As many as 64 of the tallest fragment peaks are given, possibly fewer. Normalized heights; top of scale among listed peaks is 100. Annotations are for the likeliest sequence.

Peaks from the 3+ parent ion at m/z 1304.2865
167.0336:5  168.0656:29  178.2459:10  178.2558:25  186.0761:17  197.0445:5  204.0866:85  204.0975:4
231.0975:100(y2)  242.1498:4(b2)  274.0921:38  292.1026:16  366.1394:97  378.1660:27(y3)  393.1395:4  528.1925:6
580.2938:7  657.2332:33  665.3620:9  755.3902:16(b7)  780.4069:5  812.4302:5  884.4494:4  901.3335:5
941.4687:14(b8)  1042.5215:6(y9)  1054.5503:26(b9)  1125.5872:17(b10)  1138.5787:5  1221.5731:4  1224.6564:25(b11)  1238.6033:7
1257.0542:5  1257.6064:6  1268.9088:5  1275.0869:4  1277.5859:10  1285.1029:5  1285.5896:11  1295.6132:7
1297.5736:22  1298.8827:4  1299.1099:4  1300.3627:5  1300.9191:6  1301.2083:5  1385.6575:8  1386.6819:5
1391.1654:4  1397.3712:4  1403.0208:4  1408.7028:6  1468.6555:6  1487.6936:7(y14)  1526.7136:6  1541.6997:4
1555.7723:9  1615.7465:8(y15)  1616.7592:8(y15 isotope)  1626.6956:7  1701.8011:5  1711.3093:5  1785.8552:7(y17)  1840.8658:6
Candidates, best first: {"LQVGEEVWLAVN[+0.9840]DYYDMVGIQGSDSVFSGFLLFPD": "80%", "LQVGEEVWLAVNDYYDMVGIQ[+0.9840]GSDSVFSGFLLFPD": "5%", "something else": "15%"}

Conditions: The sample was obtained from Homo sapiens. Site-specific N-glycosylation of plasma IgG was profiled in healthy controls and patients with chronic kidney disease (diabetic kidney disease, IgA nephropathy, membranous nephropathy) using intact N-glycopeptide analysis. A combined EThcD-sceHCD fragmentation method was compared with EThcD or sceHCD alone on pooled QC samples. The digest was prepared with trypsin. Precursors were fragmented using HCD; instrument: Orbitrap Fusion Lumos.